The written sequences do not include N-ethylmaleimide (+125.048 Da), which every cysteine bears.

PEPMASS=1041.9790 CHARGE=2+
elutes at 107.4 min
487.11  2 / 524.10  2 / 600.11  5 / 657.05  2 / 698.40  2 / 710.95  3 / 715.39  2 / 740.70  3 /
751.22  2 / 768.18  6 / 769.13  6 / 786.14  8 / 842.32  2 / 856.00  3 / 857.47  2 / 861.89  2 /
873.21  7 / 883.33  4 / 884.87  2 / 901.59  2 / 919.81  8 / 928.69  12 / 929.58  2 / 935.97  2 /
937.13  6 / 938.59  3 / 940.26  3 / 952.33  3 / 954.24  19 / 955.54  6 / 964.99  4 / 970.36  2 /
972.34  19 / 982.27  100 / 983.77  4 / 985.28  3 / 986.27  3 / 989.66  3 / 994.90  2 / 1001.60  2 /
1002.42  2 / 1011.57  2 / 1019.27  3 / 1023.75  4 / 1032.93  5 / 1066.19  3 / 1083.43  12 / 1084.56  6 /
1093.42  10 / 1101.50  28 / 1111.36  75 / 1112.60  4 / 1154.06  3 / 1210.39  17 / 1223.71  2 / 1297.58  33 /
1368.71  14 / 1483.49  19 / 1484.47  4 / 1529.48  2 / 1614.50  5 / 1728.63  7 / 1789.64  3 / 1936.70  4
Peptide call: LIQNMDASVEPCTDFFK
Chance of being right: 99%
Not ruled out: none close
Modifications: only the fixed ones; Molecular formula: C92H139N21O30S2; Theoretical neutral mass: 2081.9438 Da; Mass error: -0.2 ppm; Bond coverage: 12 of 16; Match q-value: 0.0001; Organism: Mus musculus
Peak annotations:
982.27 → y7
1111.36 → y8
1297.58 → y10
1101.50 → b10
954.24 → b9-H2O
972.34 → b9
1483.49 → y12
1210.39 → y9
928.69 → y15++
1083.43 → b10-H2O
1093.42 → y8-H2O
786.14 → b7
873.21 → b8
1728.63 → y14
768.18 → b7-H2O
1084.56 → b10-H2O isotope
1032.93 → precursor-H2O++
1614.50 → y13
600.11 → b5
1484.47 → y12 isotope
1936.70 → b16
985.28 → y16++
1789.64 → b15
657.05 → y5

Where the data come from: Enzyme used for proteolysis: trypsin. Instrument: Orbitrap Fusion Lumos, CID. Fragment masses are of low resolution, good to about 0.5 m/z.